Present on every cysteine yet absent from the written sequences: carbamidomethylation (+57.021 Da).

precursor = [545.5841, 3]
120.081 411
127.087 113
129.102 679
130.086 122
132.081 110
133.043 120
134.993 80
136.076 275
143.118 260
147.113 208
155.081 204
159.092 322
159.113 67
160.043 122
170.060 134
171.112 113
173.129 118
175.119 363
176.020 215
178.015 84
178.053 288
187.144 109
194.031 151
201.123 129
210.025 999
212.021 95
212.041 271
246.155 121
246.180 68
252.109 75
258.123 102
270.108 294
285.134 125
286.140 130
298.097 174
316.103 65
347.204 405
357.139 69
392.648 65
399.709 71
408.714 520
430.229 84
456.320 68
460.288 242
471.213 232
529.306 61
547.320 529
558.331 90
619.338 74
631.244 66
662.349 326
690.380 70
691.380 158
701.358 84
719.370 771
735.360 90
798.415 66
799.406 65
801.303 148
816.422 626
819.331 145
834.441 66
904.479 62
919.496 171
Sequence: WFHCSTPGDSLTAR
ID confidence: secure
Modifications: only the fixed ones | Formula: C71H103N21O22S | Calculated monoisotopic mass: 1633.7307 Da | Precursor error: -0.2 ppm | Explained intensity: 54%
Fragment ions: Imm-F 120.081, PG-CO internal 127.087, Imm-C(cam) 133.043, PG internal 155.081, Imm-W 159.092, SL-CO internal 173.129, y1 175.119, SL internal 201.123, y2 246.155, PGD internal 270.108, FH internal 285.134, STP internal 286.140, HC internal 298.097, y3 347.204, PGDS internal 357.139, y8-H2O++ 399.709, y8++ 408.714, y4 460.288, b3 471.213, y5-H2O 529.306, y5 547.320, b4 631.244, y6 662.349, y7-H2O 701.358, y7 719.370, y8-H2O 798.415, y8 816.422, b6 819.331

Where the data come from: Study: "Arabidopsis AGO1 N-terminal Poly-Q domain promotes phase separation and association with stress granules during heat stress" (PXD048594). Species: Arabidopsis thaliana. GFP-AGO1 was immunoprecipitated from Arabidopsis seedlings after 1 h heat stress at 37°C and its interacting proteins were identified by mass spectrometry. Enrichment was measured against Col-0 and GFP-only control IPs. Conditions of this sample: material: seedlings, GFP immunoprecipitate. Proteins were cut into peptides with trypsin. MS/MS acquired on Q Exactive Plus.